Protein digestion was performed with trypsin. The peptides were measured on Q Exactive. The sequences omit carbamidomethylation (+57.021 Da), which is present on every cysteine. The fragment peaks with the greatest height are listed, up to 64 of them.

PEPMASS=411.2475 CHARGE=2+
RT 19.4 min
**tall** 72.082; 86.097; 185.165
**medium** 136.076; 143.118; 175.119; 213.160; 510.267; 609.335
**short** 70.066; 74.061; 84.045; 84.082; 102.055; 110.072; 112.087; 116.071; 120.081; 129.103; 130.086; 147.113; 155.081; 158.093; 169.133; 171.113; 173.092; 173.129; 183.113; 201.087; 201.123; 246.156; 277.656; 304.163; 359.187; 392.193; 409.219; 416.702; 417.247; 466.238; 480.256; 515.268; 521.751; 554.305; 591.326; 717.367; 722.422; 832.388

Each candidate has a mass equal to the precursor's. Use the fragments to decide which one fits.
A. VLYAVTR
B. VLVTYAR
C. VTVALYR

VLVTYAR, listed as B.

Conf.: confident
Peaks accounted for:
* 72.082 = imm V
* 74.061 = imm T
* 86.097 = imm L/I
* 112.087 = imm R-NH3
* 136.076 = imm Y
* 158.093 = y1-NH3
* 173.129 = VT-CO internal
* 175.119 = y1
* 183.113 = VT-H2O internal
* 185.165 = a2
* 201.123 = VT internal
* 213.160 = b2
* 246.156 = y2
* 392.193 = y3-NH3
* 409.219 = y3
* 510.267 = y4
* 591.326 = y5-H2O
* 609.335 = y5
* 722.422 = y6